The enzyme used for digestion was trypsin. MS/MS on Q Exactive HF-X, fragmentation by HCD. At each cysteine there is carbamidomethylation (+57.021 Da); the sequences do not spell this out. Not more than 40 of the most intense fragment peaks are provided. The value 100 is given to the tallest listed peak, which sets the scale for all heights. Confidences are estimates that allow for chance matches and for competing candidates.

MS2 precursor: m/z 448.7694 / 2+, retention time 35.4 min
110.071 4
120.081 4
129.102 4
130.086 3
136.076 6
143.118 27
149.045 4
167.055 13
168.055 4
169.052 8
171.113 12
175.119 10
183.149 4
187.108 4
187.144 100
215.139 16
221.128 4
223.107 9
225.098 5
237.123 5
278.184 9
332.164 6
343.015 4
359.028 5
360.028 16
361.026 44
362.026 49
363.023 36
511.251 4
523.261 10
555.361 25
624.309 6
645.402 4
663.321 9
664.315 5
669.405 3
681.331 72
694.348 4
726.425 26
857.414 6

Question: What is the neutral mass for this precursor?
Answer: Using (m/z − 1.00728) × 2, the mass is 895.524 Da.

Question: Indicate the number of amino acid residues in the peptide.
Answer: 9 residues.

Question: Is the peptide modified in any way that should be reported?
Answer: No reportable modification.

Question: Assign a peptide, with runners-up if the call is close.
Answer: AVGNPVALR
P(correct): 99%

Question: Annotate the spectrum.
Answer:
a2 143.12
b2 171.11
y1 175.12
y5^2+ 278.18
y5 555.36
y6 669.41
y7 726.43

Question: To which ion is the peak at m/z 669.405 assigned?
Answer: The ion y6 accounts for m/z 669.405: the last 6 residues (NPVALR), charge 1+.